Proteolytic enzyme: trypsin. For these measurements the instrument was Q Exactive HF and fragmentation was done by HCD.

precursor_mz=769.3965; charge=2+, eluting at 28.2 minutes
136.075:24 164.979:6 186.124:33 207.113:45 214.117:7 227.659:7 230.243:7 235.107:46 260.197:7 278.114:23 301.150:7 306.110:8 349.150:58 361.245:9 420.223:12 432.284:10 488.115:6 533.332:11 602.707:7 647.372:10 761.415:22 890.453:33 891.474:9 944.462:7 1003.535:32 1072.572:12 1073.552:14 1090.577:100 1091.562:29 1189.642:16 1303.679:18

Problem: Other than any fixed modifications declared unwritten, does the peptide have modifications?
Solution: No modifications to list.

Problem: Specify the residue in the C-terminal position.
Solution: Lysine (K)

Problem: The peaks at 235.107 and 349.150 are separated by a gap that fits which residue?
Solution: Delta = 114.043; match: asparagine (N) (residue mass 114.043).

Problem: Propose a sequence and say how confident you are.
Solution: AYNVSLENNTATLK
Assignment confidence: 99%

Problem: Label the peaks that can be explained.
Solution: 136.075: imm. Y; 186.124: int NV-CO; 207.113: a2; 214.117: int NV; 235.107: b2; 260.197: y2; 278.114: int YN; 301.150: int NVS; 349.150: b3; 361.245: y3; 432.284: y4; 533.332: y5; 647.372: y6; 761.415: y7; 890.453: y8; 1003.535: y9; 1072.572: y10-H2O; 1073.552: y10-NH3; 1090.577: y10; 1189.642: y11; 1303.679: y12

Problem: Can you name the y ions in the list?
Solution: y2, y3, y4, y5, y6, y7, y8, y9, y10, y11 and y12.

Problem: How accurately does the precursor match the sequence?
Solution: The calculated m/z comes out at 769.3965, for an error of 0.0 ppm.

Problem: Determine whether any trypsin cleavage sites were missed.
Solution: No site was missed.